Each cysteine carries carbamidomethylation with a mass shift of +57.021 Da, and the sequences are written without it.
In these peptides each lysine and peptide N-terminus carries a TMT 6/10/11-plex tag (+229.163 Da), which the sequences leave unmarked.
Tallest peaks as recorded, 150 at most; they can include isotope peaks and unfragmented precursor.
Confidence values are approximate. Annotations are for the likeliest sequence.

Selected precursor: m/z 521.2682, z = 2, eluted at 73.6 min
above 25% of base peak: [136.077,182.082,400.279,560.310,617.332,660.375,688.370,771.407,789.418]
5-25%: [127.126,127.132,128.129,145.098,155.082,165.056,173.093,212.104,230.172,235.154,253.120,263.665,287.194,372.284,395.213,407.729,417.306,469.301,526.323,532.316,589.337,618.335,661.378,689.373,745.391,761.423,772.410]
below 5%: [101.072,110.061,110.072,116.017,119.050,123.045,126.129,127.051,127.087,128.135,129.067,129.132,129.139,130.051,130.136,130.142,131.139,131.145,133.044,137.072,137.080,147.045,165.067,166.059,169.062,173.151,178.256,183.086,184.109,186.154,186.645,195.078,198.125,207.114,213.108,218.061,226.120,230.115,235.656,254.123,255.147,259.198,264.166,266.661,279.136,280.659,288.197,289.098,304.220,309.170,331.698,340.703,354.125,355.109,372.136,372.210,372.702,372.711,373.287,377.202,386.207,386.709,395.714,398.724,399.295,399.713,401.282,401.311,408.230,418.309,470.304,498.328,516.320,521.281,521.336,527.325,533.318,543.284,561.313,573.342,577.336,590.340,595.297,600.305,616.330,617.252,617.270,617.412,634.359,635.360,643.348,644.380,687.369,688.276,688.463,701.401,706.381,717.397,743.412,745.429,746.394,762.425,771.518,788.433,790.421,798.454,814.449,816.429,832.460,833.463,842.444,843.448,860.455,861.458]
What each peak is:
182.082 y1
253.120 y2
287.194 b1
400.279 b2
560.310 b3
617.332 b4
688.370 b5
789.418 b6
860.455 b7
771.407 b6-H2O
842.444 b7-H2O
259.198 a1
372.284 a2
532.316 a3
589.337 a4
660.375 a5
761.423 a6
832.460 a7
101.072 int. GA-CO
129.067 int. GA
145.098 int. AT-CO
155.082 int. AT-H2O
173.093 int. AT
212.104 int. GAT-H2O
218.061 int. CG
230.115 int. GAT
289.098 int. CGA
133.044 imm C(cam)
136.077 imm Y
230.172 whole tag
126.129 tag reporter
127.126 tag reporter
127.132 tag reporter
128.129 tag reporter
128.135 tag reporter
129.132 tag reporter
129.139 tag reporter
130.136 tag reporter
130.142 tag reporter
131.139 tag reporter
131.145 tag reporter
137.080 imm Y iso1
183.086 y1 iso1
213.108 int. GAT-H2O iso1
254.123 y2 iso1
288.197 b1 iso1
373.287 a2 iso1
401.282 b2 iso1
533.318 a3 iso1
561.313 b3 iso1
590.340 a4 iso1
618.335 b4 iso1
661.378 a5 iso1
689.373 b5 iso1
762.425 a6 iso1
772.410 b6-H2O iso1
790.421 b6 iso1
833.463 a7 iso1
843.448 b7-H2O iso1
861.458 b7 iso1
Call: GICGATAY
Assignment confidence: firm
Modifications: only the fixed ones
Molecular formula: C42[13C]4H73N10[15N]O14S
Monoisotopic mass: 1040.5164 Da
Error: +5.3 ppm
Backbone bonds with an ion: 7 of 7
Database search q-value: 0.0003
Protein: Carbon monoxide dehydrogenase (Dhaf_2798, B8FXA3)
Termini: one end was not made by the enzyme

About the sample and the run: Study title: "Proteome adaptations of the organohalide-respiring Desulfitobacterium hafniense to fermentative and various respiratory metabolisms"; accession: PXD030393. Species of origin: Desulfitobacterium hafniense DCB-2. Conditions of this sample: strain: DCB-2; material: cells; extract: OFF-Gel peptide fraction; fraction: 04. enzyme=trypsin. Instrument and fragmentation method: Orbitrap Fusion Lumos, HCD.